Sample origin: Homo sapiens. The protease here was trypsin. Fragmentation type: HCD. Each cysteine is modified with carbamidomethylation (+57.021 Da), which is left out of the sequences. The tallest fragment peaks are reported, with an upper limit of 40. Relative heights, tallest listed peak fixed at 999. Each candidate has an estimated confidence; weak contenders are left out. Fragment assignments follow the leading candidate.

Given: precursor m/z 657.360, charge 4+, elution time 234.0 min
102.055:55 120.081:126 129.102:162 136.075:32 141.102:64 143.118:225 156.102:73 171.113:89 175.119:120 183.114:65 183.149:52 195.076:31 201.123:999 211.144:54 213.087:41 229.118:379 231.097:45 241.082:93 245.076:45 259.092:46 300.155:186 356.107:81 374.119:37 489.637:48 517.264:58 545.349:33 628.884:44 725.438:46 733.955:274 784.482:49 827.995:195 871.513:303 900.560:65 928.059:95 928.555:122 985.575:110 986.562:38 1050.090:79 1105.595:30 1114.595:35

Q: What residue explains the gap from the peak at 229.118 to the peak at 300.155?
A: The match is alanine (A): gap 71.037, residue mass 71.037.

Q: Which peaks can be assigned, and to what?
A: 102.055 imm E, 143.118 int. AV-CO, 171.113 int. AV, 175.119 y1, 183.149 int. PL-CO, 201.123 a2, 211.144 int. PL, 229.118 b2, 231.097 int. EE-CO, 241.082 int. EE-H2O, 245.076 int. ED, 259.092 int. EE, 300.155 b3, 356.107 int. EED-H2O, 374.119 int. EED, 489.637 y12(3+), 545.349 y4, 628.884 y10(2+), 725.438 y12-NH3(2+), 733.955 y12(2+), 784.482 y13(2+), 827.995 y14(2+), 871.513 y15(2+), 900.560 y7, 928.059 y16(2+), 928.555 y16(2+) M+1, 985.575 y17(2+), 1050.090 y18(2+), 1105.595 y19-H2O(2+), 1114.595 y19(2+)

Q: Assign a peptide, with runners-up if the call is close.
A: {"DIAVEEDLSSTPLLKDLLELTRR": "99%"}

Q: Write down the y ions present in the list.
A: y1, y4, y7, y10, y12, y13, y14, y15, y16, y17, y18 and y19.